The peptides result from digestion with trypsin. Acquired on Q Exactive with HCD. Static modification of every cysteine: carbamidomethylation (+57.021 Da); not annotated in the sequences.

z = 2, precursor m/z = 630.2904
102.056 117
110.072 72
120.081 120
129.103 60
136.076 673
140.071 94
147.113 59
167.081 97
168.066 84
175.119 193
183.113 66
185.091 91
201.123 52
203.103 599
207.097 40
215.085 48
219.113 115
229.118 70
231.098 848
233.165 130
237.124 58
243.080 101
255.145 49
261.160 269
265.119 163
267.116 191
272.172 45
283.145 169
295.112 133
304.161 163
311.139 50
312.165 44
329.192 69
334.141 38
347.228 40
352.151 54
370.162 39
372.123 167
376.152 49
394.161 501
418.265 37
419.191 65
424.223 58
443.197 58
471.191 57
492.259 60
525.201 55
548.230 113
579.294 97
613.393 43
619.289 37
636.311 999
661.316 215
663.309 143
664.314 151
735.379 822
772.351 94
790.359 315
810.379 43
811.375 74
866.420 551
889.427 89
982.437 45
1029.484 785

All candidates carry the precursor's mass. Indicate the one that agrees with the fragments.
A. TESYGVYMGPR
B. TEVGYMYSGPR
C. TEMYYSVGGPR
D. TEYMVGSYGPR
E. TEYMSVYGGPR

Which one? D, TEYMVGSYGPR. Matched b and y ion counts: 5 for A, 6 for B, 7 for C, 12 for D and 9 for E.

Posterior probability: 99%
Peak assignments: y1 +R at 175.119 | y2 +P at 272.172 | y3 +G at 329.192 | y4 +Y at 492.259 | y5 +S at 579.294 | y6 +G at 636.311 | y7 +V at 735.379 | y8 +M at 866.420 | y9 +Y at 1029.484 | b2 +TE at 231.098 | b3 +Y at 394.161 | b4 +M at 525.201 | y2-NH3 at 255.145 | y3-NH3 at 312.165 | y6-NH3 at 619.289 | b3-H2O at 376.152 | a2 at 203.103 | internal YM-CO at 267.116 | internal YM at 295.112 | imm. E at 102.056 | imm. Y at 136.076